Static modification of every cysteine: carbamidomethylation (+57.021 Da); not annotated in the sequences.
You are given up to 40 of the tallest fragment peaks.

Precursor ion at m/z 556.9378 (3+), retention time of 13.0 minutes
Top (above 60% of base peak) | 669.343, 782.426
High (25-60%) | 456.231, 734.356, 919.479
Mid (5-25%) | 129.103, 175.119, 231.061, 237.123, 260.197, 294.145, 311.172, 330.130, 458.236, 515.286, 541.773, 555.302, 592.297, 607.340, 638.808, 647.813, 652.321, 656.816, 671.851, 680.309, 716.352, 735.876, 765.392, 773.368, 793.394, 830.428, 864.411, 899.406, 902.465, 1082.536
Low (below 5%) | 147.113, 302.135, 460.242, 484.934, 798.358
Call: ENIETYGKSEEELK, very strong, 99%
Mods: none
Matched intensity: 35%
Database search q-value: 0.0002
Fragment annotation: 129.103 is y1-H2O, 147.113 is y1, 260.197 is y2, 460.242 is y8²⁺, 541.773 is y9²⁺, 592.297 is y10²⁺, 647.813 is y11-H2O²⁺, 656.816 is y11²⁺, 716.352 is y6-H2O, 734.356 is y6, 919.479 is y8, 1082.536 is y9

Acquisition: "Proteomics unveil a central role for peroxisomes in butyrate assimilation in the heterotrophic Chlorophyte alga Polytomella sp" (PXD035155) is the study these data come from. organism=Polytomella sp. SAG 198.80. Conditions of this sample: strain: SAG 198.80; material: cells; medium: HAP medium with acetate (1 gC/L); time: exponential growth phase. Proteolysis: trypsin. Spectrometer: Q Exactive HF.